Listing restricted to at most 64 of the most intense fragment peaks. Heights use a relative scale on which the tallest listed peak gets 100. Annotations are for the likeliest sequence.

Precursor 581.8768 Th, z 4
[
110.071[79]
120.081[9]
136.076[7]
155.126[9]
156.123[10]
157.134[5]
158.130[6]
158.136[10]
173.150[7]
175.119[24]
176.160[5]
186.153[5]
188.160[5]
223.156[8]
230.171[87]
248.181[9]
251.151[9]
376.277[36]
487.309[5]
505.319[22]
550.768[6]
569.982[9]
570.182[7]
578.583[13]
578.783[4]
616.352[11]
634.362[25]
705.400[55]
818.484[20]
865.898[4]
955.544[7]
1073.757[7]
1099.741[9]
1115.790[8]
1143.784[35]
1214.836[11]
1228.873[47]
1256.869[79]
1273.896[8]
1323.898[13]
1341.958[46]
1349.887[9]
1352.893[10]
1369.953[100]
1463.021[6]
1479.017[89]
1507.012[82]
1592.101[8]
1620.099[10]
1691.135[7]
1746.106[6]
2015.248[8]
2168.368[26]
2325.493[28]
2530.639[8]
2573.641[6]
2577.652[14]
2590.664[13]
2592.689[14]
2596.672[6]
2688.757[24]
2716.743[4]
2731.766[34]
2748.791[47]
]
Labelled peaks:
- imm(H), 110.071
- internal-LH-CO, 223.156
- cleaved tag, 230.171
- internal-LH, 251.151
- y1, 376.277
- y2-H2O, 487.309
- y2, 505.319
- y3-H2O, 616.352
- y3, 634.362
- y4, 705.400
- y5, 818.484
- y6, 955.544
- a4, 1115.790
- b4, 1143.784
- a5, 1228.873
- b5, 1256.869
- a6, 1341.958
- b6, 1369.953
- a7, 1479.017
- b7, 1507.012
- a8, 1592.101
- b8, 1620.099
- b9, 1691.135
Best hit: (tmt)-AK(tmt)K(tmt)QLLHLAEEK(tmt), 99%
Mods: a TMT 6/10/11-plex tag on the N-terminus, a TMT 6/10/11-plex tag on K2, a TMT 6/10/11-plex tag on K3 and a TMT 6/10/11-plex tag on K12 | Formula: C95[13C]16H190N22[15N]4O26 | Theoretical neutral mass: 2323.4763 Da | Intensity explained: 65% | Backbone bonds with an ion: 8 of 11 | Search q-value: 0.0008 | Protein match: Vigilin (HDLBP, Q00341) | Neutral mass: 2323.478 Da

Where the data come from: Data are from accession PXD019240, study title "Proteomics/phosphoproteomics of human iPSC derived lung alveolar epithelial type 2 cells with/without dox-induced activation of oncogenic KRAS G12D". Source organism: Homo sapiens. Sample details: strain: iPSC line with NKX2-1 GFP and SFTPC tdTomato reporters; material: iPSC-derived alveolar epithelial type 2 cells; genotype: doxycycline-inducible KRAS G12D in AAVS1; extract: whole proteome; tmt mix: doxycycline vs vehicle. The proteins underwent trypsin digestion. Acquisition instrument: Q Exactive HF-X. Where isotope peaks gave a fragment's charge, it was converted to its singly charged m/z.